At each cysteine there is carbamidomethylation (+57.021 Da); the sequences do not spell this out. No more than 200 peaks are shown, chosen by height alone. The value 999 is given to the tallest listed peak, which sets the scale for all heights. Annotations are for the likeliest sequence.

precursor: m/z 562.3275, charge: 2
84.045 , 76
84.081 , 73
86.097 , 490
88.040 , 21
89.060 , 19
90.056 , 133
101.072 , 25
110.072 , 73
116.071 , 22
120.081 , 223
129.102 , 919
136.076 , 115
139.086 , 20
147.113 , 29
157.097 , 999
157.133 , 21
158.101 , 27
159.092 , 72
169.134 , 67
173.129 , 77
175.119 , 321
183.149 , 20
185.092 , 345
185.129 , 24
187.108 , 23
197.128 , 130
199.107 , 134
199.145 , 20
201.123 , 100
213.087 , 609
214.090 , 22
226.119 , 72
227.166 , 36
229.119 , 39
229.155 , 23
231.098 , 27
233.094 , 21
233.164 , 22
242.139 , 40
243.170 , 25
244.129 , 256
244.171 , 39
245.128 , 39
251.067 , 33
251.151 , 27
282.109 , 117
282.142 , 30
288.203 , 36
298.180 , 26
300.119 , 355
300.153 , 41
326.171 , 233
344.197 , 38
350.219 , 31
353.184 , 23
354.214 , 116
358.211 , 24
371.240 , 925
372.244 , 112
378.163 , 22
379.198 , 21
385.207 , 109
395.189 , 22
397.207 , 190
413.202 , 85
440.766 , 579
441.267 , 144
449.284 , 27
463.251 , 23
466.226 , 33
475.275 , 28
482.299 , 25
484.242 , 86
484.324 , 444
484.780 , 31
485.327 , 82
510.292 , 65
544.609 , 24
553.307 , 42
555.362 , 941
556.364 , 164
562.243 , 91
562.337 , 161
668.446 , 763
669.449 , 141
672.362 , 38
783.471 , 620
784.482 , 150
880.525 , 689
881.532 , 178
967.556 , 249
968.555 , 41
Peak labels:
175.119: y1
371.240: y3
484.324: y4
555.362: y5
668.446: y6
783.471: y7
880.525: y8
440.766: y8++
967.556: y9
157.097: b2
244.129: b3
354.214: y3-NH3
475.275: y9-H2O++
139.086: b2-H2O
226.119: b3-H2O
129.102: a2
157.133: int LA-CO
169.134: int PV-CO
185.092: int SP
185.129: int LA
187.108: int VS
197.128: int PV
201.123: int DL-CO
213.087: int PD
229.119: int DL
282.109: int SPD-H2O
300.119: int SPD
300.153: int DLA
326.171: int PDL
397.207: int PDLA
413.202: int SPDL
510.292: int PDLAI
86.097: Imm-L/I
88.040: Imm-D
158.101: b2 M+1
214.090: int PD M+1
372.244: y3 M+1
441.267: y8++ M+1
485.327: y4 M+1
556.364: y5 M+1
669.449: y6 M+1
881.532: y8 M+1
968.555: y9 M+1
Candidates, best first:
  GVSPDLAIPVR [99%]
Mods: none
Formula: C50H86N14O15
Calculated monoisotopic mass: 1122.6397 Da
Precursor error: +0.7 ppm
Bonds covered: 8 of 10
Protein: Sodium ABC transporter, permease protein (MXAN_6826, Q1CXD0)
Residues: 154-164
Species: Myxococcus xanthus

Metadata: Sample: Myxococcus xanthus DK 1622. The sample: strain: DK1622 derivative. Protease: trypsin. The data come from Q Exactive.